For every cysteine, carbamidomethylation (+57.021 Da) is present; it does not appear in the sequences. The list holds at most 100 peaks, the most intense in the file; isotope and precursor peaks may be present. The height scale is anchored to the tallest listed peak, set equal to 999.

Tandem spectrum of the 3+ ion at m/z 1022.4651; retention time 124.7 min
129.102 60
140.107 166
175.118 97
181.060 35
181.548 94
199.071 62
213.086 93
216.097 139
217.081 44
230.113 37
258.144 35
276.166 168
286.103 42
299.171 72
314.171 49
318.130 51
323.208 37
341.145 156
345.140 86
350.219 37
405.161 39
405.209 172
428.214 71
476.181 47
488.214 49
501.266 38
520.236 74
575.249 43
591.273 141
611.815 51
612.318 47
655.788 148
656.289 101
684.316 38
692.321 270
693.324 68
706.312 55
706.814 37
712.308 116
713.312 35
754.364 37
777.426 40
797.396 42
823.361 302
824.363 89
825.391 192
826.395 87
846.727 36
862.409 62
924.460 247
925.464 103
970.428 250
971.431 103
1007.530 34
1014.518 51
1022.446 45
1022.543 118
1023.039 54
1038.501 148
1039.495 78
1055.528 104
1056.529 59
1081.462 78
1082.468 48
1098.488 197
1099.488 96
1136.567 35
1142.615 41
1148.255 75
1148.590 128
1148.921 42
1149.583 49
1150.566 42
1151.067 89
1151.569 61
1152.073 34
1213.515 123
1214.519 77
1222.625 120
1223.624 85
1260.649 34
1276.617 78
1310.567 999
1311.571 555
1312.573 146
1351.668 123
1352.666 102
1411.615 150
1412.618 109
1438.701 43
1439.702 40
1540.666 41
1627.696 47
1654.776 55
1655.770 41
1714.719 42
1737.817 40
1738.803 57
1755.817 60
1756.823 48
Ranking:
1. SQEMVHLVNK[Propionyl]ESSETPDQFMTADETR (good, 90%)
Elemental formula: C127H201N35O49S2 | Precursor mass error: -0.6 ppm | Intensity explained: 80% | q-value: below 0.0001 | Protein match: CD44 antigen (CD44, P16070) | Organism: Homo sapiens | Measured neutral mass: 3064.373 Da
What each peak is:
y1	175.118
b2-NH3	199.071
PD internal	213.086
b2	216.097
ES internal	217.081
y2	276.166
NK[Propionyl] internal	299.171
K[Propionyl]E internal	314.171
SET internal	318.130
PDQ internal	341.145
b3	345.140
VHL internal	350.219
SSET internal	405.161
y3	405.209
NK[Propionyl]E internal	428.214
b4	476.181
QEMV internal	488.214
y4	520.236
b5	575.249
y5	591.273
b10++	611.815
b10++ isotope	612.318
y11++	655.788
y11++ isotope	656.289
a6	684.316
y6	692.321
y6 isotope	693.324
y12++	706.312
y12++ isotope	706.814
b6	712.308
b6 isotope	713.312
b13-H2O++	754.364
a7	797.396
y7	823.361
y7 isotope	824.363
b7	825.391
b7 isotope	826.395
b8	924.460
b8 isotope	925.464
y8	970.428
y8 isotope	971.431
b9	1038.501
y9-NH3	1081.462
y9-NH3 isotope	1082.468
y9	1098.488
y9 isotope	1099.488
y10	1213.515
y10 isotope	1214.519
b10	1222.625
b10 isotope	1223.624
y11	1310.567
y11 isotope	1311.571
y11 2nd isotope	1312.573
b11	1351.668
b11 isotope	1352.666
y12	1411.615
y12 isotope	1412.618
b12	1438.701
b12 isotope	1439.702
y13	1540.666
y14	1627.696
b14	1654.776
b14 isotope	1655.770
y15	1714.719
b15-H2O	1737.817
b15-NH3	1738.803
b15	1755.817
b15 isotope	1756.823

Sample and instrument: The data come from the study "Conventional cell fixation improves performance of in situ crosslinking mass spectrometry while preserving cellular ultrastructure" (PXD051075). Organisms in this study: Escherichia coli and Homo sapiens. The sample: strain: A549; material: cells; treatment: no fixation; dose: 1 mM labeling reagent; time: 30 min labeling; medium: Ham's F-12K with 10% FBS. Protease for the digest: trypsin. Mass spectrometer Orbitrap Eclipse, fragmentation HCD.